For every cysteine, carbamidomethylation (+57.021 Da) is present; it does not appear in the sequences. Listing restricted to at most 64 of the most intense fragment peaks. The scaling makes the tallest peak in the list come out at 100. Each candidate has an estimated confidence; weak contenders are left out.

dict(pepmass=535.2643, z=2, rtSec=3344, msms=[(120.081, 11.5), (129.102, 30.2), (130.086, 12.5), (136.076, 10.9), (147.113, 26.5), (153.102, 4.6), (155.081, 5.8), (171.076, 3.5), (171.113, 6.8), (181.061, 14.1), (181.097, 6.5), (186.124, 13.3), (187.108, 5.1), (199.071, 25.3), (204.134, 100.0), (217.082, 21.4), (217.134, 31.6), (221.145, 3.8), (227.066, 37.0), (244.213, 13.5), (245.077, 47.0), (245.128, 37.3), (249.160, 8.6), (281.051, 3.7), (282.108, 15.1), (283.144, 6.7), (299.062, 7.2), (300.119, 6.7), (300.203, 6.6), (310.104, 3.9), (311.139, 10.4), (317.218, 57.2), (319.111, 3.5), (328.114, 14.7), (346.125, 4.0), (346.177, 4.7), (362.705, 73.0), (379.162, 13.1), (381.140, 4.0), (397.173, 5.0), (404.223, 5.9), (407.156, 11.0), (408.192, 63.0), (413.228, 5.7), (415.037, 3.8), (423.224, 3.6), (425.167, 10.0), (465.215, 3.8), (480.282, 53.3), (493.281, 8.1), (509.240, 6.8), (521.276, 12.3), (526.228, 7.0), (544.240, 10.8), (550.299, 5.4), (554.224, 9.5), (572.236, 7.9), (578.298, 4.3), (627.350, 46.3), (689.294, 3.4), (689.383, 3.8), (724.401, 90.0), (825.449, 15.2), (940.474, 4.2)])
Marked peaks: 147.113 is y1 +K | 204.134 is y2 +G | 317.218 is y3 +I | 480.282 is y4 +Y | 627.350 is y5 +F | 724.401 is y6 +P | 362.705 is y6 2+ | 825.449 is y7 +T | 413.228 is y7 2+ | 940.474 is y8 +D | 245.077 is b2 +ED | 346.125 is b3 +T | 129.102 is y1-H2O | 130.086 is y1-NH3 | 186.124 is y2-H2O | 187.108 is y2-NH3 | 404.223 is y7-H2O 2+ | 227.066 is b2-H2O | 328.114 is b3-H2O | 425.167 is b4-H2O | 572.236 is b5-H2O | 217.082 is a2 | 171.113 is int. IG | 217.134 is int. PF-CO | 245.128 is int. PF | 283.144 is int. FY-CO | 311.139 is int. FY | 346.177 is int. TPF | 408.192 is int. PFY | 509.240 is int. TPFY | 521.276 is int. PFYI | 578.298 is int. PFYIG | 120.081 is Imm-F | 136.076 is Imm-Y
Best hit: EDTPFYIGK 0.99
Modifications: none
Chemical formula: C50H72N10O16
Theoretical neutral mass: 1068.5128 Da
Precursor error: +1.2 ppm
Bond coverage: 8 of 8
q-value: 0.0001
Protein's organism: Entamoeba histolytica
Measured neutral mass: 1068.514 Da
Stretches of unproven order: none

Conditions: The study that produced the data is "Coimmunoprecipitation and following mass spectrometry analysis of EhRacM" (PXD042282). Sample organism: Entamoeba histolytica HM-1:IMSS. Sample details: strain: HM-1:IMSS; material: trophozoites; genotype: empty vector (pEhEx-HA mock); treatment: DSP crosslinking; medium: BIS medium; extract: anti-HA co-immunoprecipitation eluate. Protein cleavage by trypsin. Recorded on Orbitrap Fusion Lumos.